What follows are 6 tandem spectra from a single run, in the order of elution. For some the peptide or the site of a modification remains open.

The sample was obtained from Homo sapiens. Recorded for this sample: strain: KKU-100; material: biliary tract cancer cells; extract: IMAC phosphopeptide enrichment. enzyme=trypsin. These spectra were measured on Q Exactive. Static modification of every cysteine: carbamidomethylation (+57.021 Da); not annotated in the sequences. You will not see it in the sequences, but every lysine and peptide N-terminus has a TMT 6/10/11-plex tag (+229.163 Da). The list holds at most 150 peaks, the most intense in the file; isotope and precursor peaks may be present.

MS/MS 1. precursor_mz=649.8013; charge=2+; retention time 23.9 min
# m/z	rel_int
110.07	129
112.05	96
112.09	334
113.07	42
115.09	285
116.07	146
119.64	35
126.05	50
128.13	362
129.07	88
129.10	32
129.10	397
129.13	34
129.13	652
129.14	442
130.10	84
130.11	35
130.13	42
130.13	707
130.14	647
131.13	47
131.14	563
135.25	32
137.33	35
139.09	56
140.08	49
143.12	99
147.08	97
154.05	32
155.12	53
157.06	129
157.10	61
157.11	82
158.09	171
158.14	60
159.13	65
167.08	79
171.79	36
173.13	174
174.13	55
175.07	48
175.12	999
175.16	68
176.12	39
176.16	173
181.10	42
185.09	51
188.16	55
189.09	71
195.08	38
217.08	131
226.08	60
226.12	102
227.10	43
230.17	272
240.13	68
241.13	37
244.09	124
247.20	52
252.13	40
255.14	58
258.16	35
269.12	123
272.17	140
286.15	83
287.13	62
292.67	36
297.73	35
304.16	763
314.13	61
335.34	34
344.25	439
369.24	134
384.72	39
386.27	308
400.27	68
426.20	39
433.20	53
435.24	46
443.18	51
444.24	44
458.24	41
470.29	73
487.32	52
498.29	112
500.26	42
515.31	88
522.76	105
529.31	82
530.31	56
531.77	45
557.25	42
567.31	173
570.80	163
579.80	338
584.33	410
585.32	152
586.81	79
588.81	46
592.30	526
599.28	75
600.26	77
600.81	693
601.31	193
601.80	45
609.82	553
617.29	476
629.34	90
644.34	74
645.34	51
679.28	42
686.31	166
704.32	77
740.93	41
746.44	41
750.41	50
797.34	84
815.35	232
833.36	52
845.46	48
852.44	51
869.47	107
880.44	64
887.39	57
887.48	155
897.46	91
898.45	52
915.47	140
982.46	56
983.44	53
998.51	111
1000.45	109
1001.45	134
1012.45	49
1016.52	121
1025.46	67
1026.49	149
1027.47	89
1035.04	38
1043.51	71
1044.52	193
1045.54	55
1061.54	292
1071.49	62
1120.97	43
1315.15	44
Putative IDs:
1. RES(ph)PSEER 98%
Elemental formula: C46[13C]4H85N15[15N]O22P | Precursor mass error: +1.1 ppm | Bonds covered: 6 of 7 | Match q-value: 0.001
Fragment annotation: y1+ (175.12) | y2+ (304.16) | reporter ion (130.13) | p-H3PO4++ (600.81) | reporter ion (129.13) | reporter ion (130.14) | reporter ion (131.14) | y5+ (617.29) | reporter ion (129.14) | b3-H3PO4+ (584.33) | reporter ion (128.13) | imm(R-NH3) (112.09) | b1+ (386.27) | intact tag (230.17) | y7-H3PO4+ (815.35) | p-H3PO4++ M+1 (601.31) | y1-NH3+ (158.09) | y6-H3PO4+ (686.31) | b2-NH3+ (498.29) | b6-H3PO4+ (897.46) | b2+ (515.31) | y2-H2O+ (286.15) | y1-H2O+ (157.11) | y5-NH3+ (600.26) | y5-H2O+ (599.28) | y2-NH3+ (287.13) | internal PSE (314.13) | y3+ (433.20) | a2+ (487.32) | internal PSEE (443.18) | reporter ion (131.13) | reporter ion (130.13) | y1+ M+1 (176.12) | b5-H3PO4++ (384.72) | reporter ion (129.13)

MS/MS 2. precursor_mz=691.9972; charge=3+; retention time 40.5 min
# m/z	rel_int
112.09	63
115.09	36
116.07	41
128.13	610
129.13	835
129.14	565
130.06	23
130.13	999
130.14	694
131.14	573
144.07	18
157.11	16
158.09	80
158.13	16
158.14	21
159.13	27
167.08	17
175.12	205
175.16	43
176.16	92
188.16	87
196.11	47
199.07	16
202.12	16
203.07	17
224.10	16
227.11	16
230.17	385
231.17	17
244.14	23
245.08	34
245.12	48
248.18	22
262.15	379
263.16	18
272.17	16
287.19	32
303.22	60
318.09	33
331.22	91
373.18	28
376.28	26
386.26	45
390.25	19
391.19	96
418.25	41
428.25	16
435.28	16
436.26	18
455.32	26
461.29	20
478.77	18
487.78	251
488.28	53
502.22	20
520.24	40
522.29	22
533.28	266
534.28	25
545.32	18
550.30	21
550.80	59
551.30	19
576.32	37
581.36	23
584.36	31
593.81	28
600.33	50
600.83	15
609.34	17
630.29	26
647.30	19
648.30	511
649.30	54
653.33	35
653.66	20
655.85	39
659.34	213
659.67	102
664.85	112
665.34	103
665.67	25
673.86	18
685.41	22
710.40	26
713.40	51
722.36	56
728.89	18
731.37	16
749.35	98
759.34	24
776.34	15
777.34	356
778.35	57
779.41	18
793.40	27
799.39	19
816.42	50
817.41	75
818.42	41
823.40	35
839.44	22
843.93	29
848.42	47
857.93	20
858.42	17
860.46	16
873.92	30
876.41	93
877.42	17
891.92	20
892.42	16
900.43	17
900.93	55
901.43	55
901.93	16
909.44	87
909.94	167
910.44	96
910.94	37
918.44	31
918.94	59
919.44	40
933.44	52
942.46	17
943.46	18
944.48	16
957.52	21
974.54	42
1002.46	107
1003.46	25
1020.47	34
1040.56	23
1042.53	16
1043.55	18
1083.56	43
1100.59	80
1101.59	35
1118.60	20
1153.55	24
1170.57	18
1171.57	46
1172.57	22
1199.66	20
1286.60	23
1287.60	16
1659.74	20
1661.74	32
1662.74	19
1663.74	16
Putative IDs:
1. TSDDEVGS(ph)PKEESR 99%
Elemental formula: C76[13C]8H139N20[15N]2O36P | Precursor mass error: +1.4 ppm | Bonds covered: 12 of 13 | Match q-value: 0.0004
Fragment annotation: reporter ion (130.13) | reporter ion (129.13) | reporter ion (130.14) | reporter ion (128.13) | reporter ion (131.14) | reporter ion (129.14) | b4+ (648.30) | intact tag (230.17) | y2+ (262.15) | b5+ (777.34) | b3+ (533.28) | y6++ (487.78) | p-H3PO4+++ (659.34) | y1+ (175.12) | y10-H3PO4++ (664.85) | b8-H3PO4+ (1002.46) | p-H3PO4+++ M+1 (659.67) | a5+ (749.35) | y3+ (391.19) | b6+ (876.41) | b1+ (331.22) | y1-NH3+ (158.09) | y8-H3PO4+ (1100.59) | imm(R-NH3) (112.09) | a1+ (303.22) | y8-H3PO4++ (550.80) | b5+ M+1 (778.35) | y11-H3PO4++ (722.36) | b4+ M+1 (649.30) | y6++ M+1 (488.28) | b7+ (933.44) | internal PKEE (713.40) | y9-H3PO4++ (600.33) | y2-NH3+ (245.12) | a6+ (848.42) | y6+ (974.54) | b2+ (418.25) | y4+ (520.24) | y8-H3PO4+ M+1 (1101.59) | y13-H3PO4++ (823.40) | internal DE (245.08) | internal SDD (318.09) | internal PKE (584.36) | y3-H2O+ (373.18) | b11-H3PO4++ (793.40) | internal PK (455.32) | b4-H2O+ (630.29) | b3+ M+1 (534.28) | b8-H3PO4+ M+1 (1003.46) | b5-H2O+ (759.34) | y2-H2O+ (244.14) | y7-H3PO4++ (522.29) | y6-NH3+ (957.52) | y9-H3PO4+ (1199.66) | b12-H3PO4++ (857.93) | y4-H2O+ (502.22) | a2+ (390.25) | y8-H3PO4++ M+1 (551.30) | y2+ M+1 (263.16) | b10-H3PO4++ (728.89) | y6-H2O++ (478.77) | internal SD (203.07) | intact tag M+1 (231.17) | b6+ M+1 (877.42) | y5-NH3+ (860.46) | y1-H2O+ (157.11) | y9-H3PO4++ M+1 (600.83)

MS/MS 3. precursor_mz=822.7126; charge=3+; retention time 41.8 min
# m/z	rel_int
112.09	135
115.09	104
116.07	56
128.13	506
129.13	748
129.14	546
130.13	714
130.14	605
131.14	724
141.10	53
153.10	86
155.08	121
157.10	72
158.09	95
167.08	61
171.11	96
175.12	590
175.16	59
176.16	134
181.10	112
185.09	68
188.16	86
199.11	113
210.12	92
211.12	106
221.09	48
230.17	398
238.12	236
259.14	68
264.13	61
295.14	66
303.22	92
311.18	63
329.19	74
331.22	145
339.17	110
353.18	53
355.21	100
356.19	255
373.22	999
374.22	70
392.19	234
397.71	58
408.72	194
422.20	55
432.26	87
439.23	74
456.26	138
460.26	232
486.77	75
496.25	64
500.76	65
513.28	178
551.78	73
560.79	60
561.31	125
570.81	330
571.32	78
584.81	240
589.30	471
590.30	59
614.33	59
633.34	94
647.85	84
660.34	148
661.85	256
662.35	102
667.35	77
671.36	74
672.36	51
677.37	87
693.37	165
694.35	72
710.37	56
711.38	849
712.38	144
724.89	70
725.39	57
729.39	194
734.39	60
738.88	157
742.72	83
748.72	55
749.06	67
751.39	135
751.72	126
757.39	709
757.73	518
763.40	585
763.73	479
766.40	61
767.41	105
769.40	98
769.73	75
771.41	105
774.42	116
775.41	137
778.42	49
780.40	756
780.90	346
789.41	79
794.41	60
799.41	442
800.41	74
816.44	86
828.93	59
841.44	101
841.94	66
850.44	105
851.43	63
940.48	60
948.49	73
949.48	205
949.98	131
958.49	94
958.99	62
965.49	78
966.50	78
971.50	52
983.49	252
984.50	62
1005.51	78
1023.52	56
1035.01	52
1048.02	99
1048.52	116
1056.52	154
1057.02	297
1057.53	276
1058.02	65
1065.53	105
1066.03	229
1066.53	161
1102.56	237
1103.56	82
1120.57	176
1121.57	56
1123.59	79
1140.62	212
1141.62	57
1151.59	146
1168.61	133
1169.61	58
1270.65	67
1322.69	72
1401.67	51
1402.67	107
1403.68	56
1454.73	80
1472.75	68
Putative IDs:
1. TEEARPSPAPGPGT(ph)PTGT(ph)PTR 98%
Elemental formula: C95[13C]4H163N28[15N]O40P2 | Precursor mass error: -1.3 ppm | Bonds covered: 13 of 20
Fragment annotation: y3+ (373.22) | y7-H3PO4+ (711.38) | b14-H3PO4++ (780.40) | reporter ion (129.13) | reporter ion (131.14) | reporter ion (130.13) | reporter ion (130.14) | y1+ (175.12) | reporter ion (129.14) | reporter ion (128.13) | b3+ (589.30) | b5-NH3+ (799.41) | intact tag (230.17) | b14-H3PO4++ M+1 (780.90) | b11++ (661.85) | y3-NH3+ (356.19) | b7-NH3+ (983.49) | b9++ (584.81) | b2+ (460.26) | a9+ (1140.62) | b5++ (408.72) | y5-H3PO4+ (513.28) | b13++ (738.88) | b4+ (660.34) | b9-NH3+ (1151.59) | b1+ (331.22) | y7-H3PO4+ M+1 (712.38) | y4-H3PO4+ (456.26) | imm(R-NH3) (112.09) | b9+ (1168.61) | a3+ (561.31) | internal PG (155.08) | internal PT (199.11) | internal PT-H2O (181.10) | b11++ M+1 (662.35) | y3-H2O+ (355.21) | internal PT-CO (171.11) | y1-NH3+ (158.09) | b10++ (633.34) | a1+ (303.22) | a2+ (432.26) | b5+ (816.44) | b5-NH3+ M+1 (800.41) | b11+ (1322.69) | internal PS-CO (157.10) | y3+ M+1 (374.22) | y2-NH3+ (259.14) | internal PS (185.09) | b7++ (500.76) | b7-NH3+ M+1 (984.50) | internal PS-H2O (167.08) | b15-H3PO4++ (828.93) | y6-H3PO4+ (614.33) | b3+ M+1 (590.30) | b9+ M+1 (1169.61) | a9+ M+1 (1141.62) | b12++ (710.37) | internal PSPA (353.18)

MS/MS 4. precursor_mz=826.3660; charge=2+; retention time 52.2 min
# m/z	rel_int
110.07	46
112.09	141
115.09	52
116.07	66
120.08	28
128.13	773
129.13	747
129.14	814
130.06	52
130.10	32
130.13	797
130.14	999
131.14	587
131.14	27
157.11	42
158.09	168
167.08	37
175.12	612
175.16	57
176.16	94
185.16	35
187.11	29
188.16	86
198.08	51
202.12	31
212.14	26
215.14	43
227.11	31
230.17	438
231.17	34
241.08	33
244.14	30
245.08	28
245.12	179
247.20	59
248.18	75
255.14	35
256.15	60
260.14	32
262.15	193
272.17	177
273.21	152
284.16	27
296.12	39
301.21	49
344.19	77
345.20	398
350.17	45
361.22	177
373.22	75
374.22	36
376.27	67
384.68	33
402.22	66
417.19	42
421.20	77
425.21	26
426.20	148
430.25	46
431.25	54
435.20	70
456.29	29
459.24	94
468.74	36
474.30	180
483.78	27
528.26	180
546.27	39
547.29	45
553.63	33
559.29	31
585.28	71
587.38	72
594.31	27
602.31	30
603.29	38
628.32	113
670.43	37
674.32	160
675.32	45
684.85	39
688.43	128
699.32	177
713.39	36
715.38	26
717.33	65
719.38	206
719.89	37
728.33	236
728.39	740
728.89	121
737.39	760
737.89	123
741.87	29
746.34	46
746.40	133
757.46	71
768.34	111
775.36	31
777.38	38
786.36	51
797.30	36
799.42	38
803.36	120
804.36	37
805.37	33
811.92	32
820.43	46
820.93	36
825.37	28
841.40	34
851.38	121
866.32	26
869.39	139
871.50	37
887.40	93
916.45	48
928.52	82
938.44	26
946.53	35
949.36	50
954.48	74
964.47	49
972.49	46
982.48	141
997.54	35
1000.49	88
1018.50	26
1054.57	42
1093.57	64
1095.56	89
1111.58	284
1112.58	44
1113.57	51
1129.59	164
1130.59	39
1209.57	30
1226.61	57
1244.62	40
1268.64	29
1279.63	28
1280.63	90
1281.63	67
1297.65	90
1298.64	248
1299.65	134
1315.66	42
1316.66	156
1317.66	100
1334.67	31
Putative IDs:
1. DGGS(ph)GNS(ph)TIIVSR 50%
2. DGGS(ph)GNST(ph)IIVSR 45%
Fragment annotation, taking the likeliest candidate: reporter ion (130.14) | reporter ion (129.14) | reporter ion (130.13) | reporter ion (128.13) | reporter ion (129.13) | y1+ (175.12) | reporter ion (131.14) | intact tag (230.17) | b1+ (345.20) | y2+ (262.15) | b4-H3PO4+ (528.26) | y4+ (474.30) | y2-NH3+ (245.12) | b6-H3PO4+ (699.32) | y3+ (361.22) | y1-NH3+ (158.09) | imm(R-NH3) (112.09) | y6+ (688.43) | b3+ (459.24) | y9-H3PO4+ (928.52) | y3-NH3+ (344.19) | y5+ (587.38) | y7-H3PO4+ (757.46) | b5-H3PO4+ (585.28) | b2+ (402.22) | a3+ (431.25) | y1-H2O+ (157.11) | p-H3PO4++ (777.38) | y8-H3PO4+ (871.50) | y6-H2O+ (670.43) | b6+ (797.30) | intact tag M+1 (231.17) | y2-H2O+ (244.14) | y4-H2O+ (456.29) | reporter ion (131.14) | b7-H3PO4+ (866.32)

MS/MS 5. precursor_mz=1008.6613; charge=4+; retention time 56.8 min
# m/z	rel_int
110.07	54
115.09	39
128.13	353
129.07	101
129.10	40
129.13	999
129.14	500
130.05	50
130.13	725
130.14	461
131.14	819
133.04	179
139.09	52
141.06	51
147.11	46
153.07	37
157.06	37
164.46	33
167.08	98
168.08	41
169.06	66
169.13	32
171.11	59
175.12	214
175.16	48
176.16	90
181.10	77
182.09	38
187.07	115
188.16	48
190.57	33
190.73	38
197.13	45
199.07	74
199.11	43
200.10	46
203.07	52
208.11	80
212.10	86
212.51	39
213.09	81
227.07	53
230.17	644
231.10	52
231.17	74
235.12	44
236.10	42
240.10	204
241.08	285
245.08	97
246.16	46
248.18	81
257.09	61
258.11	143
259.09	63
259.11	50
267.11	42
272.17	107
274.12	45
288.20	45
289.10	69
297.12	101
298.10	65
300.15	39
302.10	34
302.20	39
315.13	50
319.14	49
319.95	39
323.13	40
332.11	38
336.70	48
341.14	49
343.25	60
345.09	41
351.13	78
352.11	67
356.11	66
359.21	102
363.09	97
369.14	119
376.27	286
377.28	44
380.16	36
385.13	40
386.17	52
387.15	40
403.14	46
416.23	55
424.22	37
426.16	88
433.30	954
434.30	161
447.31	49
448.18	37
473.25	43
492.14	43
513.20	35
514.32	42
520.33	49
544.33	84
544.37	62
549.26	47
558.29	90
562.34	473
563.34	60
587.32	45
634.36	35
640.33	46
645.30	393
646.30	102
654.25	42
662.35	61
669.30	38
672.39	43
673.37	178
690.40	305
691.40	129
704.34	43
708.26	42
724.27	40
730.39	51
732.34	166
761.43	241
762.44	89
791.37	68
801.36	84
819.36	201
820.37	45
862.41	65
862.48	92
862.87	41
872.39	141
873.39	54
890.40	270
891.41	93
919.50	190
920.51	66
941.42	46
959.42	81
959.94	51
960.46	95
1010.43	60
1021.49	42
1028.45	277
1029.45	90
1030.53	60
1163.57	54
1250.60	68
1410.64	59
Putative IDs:
1. EGGGDSSAS(ph)S(ph)PTEEEQEQGEIGACSDEGTAQEGK 70%
2. EGGGDSSASS(ph)PT(ph)EEEQEQGEIGACSDEGTAQEGK 25%
Fragment annotation, taking the likeliest candidate: reporter ion (129.13) | y2+ (433.30) | reporter ion (131.14) | reporter ion (130.13) | intact tag (230.17) | reporter ion (129.14) | y3+ (562.34) | reporter ion (130.14) | b5+ (645.30) | reporter ion (128.13) | y4+ (690.40) | y1+ (376.27) | internal EE-H2O (241.08) | b8+ (890.40) | y5+ (761.43) | internal EQ-H2O (240.10) | b7+ (819.36) | y7+ (919.50) | imm(C(cam)) (133.04) | y4-NH3+ (673.37) | b6+ (732.34) | y2+ M+1 (434.30) | internal EQ (258.11) | b8-H2O+ (872.39) | y4+ M+1 (691.40) | internal EEQ-H2O (369.14) | internal GE (187.07) | b1+ (359.21) | b5+ M+1 (646.30) | internal GA (129.07) | internal EQG-H2O (297.12) | internal DE (245.08) | internal CSD (363.09) | b8+ M+1 (891.41) | y6+ (862.48) | y5+ M+1 (762.44) | b7-H2O+ (801.36) | y3-H2O+ (544.33) | internal TE-H2O (213.09) | b9-H3PO4+ (959.42) | internal PT-H2O (181.10) | intact tag M+1 (231.17) | internal GAC (289.10) | y10+ (1250.60) | a7+ (791.37) | y7+ M+1 (920.51) | internal GE-H2O (169.06) | a8+ (862.41) | internal EE (259.09) | y8-H2O+ (1030.53) | y3+ M+1 (563.34) | y11+ (1410.64) | internal IG (171.11) | b2+ (416.23) | y9+ (1163.57) | b8-H2O+ M+1 (873.39) | internal DE-H2O (227.07) | internal DS (203.07) | internal TE (231.10) | internal QEQ (386.17) | internal EQ M+1 (259.11) | internal EQG (315.13) | y4-H2O++ (336.70) | internal DEGT (403.14) | internal AQ (200.10) | b7+ M+1 (820.37) | y1+ M+1 (377.28) | b3+ (473.25) | internal CSDE (492.14) | a6+ (704.34) | internal PT (199.11) | y4-H2O+ (672.39) | internal CSD-H2O (345.09) | internal EEQ (387.15) | internal GEI (300.15) | internal SDE (332.11) | internal DEG (302.10)

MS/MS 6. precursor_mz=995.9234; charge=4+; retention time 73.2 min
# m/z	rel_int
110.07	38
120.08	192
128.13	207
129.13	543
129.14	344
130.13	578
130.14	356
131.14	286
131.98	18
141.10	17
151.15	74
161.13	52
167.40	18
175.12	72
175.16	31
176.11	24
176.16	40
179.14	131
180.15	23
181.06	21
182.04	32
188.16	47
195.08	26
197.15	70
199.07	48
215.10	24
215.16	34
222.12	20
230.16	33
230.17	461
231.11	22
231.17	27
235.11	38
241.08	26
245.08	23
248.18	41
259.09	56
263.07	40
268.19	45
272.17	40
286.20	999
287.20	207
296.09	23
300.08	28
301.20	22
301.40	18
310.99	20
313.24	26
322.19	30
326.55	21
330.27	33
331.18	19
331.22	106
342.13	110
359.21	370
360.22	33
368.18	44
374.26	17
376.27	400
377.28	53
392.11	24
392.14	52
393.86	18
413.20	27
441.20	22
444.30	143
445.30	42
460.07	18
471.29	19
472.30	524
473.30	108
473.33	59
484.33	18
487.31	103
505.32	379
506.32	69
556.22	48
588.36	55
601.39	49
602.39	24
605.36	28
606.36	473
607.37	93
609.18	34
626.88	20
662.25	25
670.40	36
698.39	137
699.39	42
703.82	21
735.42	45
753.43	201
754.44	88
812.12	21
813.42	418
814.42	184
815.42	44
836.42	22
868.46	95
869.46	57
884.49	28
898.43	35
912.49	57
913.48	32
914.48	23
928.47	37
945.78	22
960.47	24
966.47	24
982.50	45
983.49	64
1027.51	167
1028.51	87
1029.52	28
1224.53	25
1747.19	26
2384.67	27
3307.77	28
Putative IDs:
1. EIPEDVDM(ox)EEEKES(ph)EDS(ph)DEENDFTEK 90%
Elemental formula: C150[13C]12H251N32[15N]3O74P2S | Precursor mass error: +4.6 ppm | Bonds covered: 12 of 25 | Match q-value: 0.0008
Fragment annotation: reporter ion (130.13) | reporter ion (129.13) | b2+ (472.30) | y3+ (606.36) | intact tag (230.17) | b5+ (813.42) | y1+ (376.27) | y2+ (505.32) | b1+ (359.21) | reporter ion (130.14) | reporter ion (129.14) | reporter ion (131.14) | reporter ion (128.13) | y4+ (753.43) | imm(F) (120.08) | b5+ M+1 (814.42) | b7+ (1027.51) | a2+ (444.30) | b4+ (698.39) | internal PED (342.13) | b2+ M+1 (473.30) | a1+ (331.22) | y2-H2O+ (487.31) | y5+ (868.46) | y3+ M+1 (607.37) | y4+ M+1 (754.44) | b7+ M+1 (1028.51) | y2+ M+1 (506.32) | b6+ (912.49) | y5+ M+1 (869.46) | internal EE (259.09) | y3-H2O+ (588.36) | y1+ M+1 (377.28) | internal PEDVD (556.22) | y4-H2O+ (735.42) | y6+ (982.50) | b5+ M+2 (815.42) | a2+ M+1 (445.30) | b4+ M+1 (699.39) | internal DM(ox) (263.07) | a4+ (670.40) | b1+ M+1 (360.22) | b6+ M+1 (913.48) | a6+ (884.49) | b7+ M+2 (1029.52) | intact tag M+1 (231.17) | internal EE-H2O (241.08) | internal DM(ox)E (392.11) | internal DV (215.10) | internal ED (245.08) | b6+ M+2 (914.48) | internal PEDV (441.20)